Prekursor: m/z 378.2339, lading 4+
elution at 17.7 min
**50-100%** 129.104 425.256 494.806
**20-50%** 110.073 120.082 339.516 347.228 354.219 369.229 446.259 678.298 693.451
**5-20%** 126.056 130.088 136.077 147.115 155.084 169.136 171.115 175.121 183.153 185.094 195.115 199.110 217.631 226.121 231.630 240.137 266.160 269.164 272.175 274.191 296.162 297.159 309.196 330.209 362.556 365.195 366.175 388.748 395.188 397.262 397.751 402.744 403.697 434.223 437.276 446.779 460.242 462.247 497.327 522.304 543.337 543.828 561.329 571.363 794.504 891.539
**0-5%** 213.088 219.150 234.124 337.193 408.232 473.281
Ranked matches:
1. KGPAAPPPTPVKPPR (prob. 0.99)
Precursor mass error: +15.7 ppm; Explained intensity: 52%; Bonds covered: 10 of 14; From protein: Caveolae-associated protein 3 (CAVIN3, Q969G5); Species: Homo sapiens; Order taken from the database: K1-A4, P10-V11
Peak identities: 175.12 y1 +R, 272.18 y2 +P, 369.23 y3 +P, 497.33 y4 +K, 693.45 y6 +PV, 347.23 y6 2+, 794.50 y7 +T, 397.75 y7 2+, 891.54 y8 +P, 494.81 y9 2+ +P, 330.21 y9 3+, 543.34 y10 2+ +P, 362.56 y10 3+, 354.22 b4, 425.26 b5 +A, 522.30 b6 +P, 388.75 y7-H2O 2+, 437.28 y8-H2O 2+, 337.19 b4-NH3, 408.23 b5-NH3, 397.26 a5, 155.08 GP internal, 171.12 PT-CO internal, 195.12 PP internal, 199.11 PT internal, 226.12 GPA internal, 240.14 PAA internal, 296.16 PPT internal, 297.16 GPAA internal

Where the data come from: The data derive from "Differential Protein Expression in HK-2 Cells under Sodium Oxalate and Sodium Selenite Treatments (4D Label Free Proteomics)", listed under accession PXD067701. The biological source of the sample is Homo sapiens. The sample was digested using trypsin. Mass spectrometer Q Exactive, fragmentation HCD.